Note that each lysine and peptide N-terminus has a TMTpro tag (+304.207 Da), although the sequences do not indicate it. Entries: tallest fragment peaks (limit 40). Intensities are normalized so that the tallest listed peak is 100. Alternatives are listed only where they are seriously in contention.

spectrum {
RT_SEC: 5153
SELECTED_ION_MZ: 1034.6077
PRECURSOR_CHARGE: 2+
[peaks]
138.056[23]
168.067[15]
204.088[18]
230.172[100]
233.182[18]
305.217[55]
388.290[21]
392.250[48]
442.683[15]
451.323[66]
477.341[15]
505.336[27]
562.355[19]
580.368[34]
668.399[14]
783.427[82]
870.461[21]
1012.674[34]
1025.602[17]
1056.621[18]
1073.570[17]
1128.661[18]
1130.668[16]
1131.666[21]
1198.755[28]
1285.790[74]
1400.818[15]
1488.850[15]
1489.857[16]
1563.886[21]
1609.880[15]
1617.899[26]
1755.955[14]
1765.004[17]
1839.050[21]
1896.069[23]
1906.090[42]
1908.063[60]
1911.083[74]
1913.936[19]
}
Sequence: SLYDSWKEK, very strong, 99%
PTMs: only the fixed ones | Theoretical neutral mass: 2067.1822 Da | Error: +9.0 ppm | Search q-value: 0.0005 | Source protein: Glutamate carboxypeptidase 2 (Folh1, O35409) | Residues: 494-502 | Organism: Mus musculus | Residues the ladder does not order: none
Explained peaks: tag ion (305.217), b1 (392.250), y1 (451.323), a2 (477.341), b2 (505.336), y2-H2O (562.355), y2 (580.368), b3 (668.399), b4 (783.427), b5 (870.461), y3 (1012.674), prec-H2O++ (1025.602), y4 (1198.755), y5 (1285.790), y6 (1400.818), b7 (1488.850), b7 isotope (1489.857), y7 (1563.886), b8 (1617.899)

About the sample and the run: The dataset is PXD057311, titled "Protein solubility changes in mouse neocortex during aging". Organism of origin: Mus musculus. Sample details: run type: fraction series; material: neocortex; fraction: basic pH fraction 20. The digesting enzyme was trypsin. Tandem mass spectra were obtained on Orbitrap Exploris 480 by means of HCD fragmentation.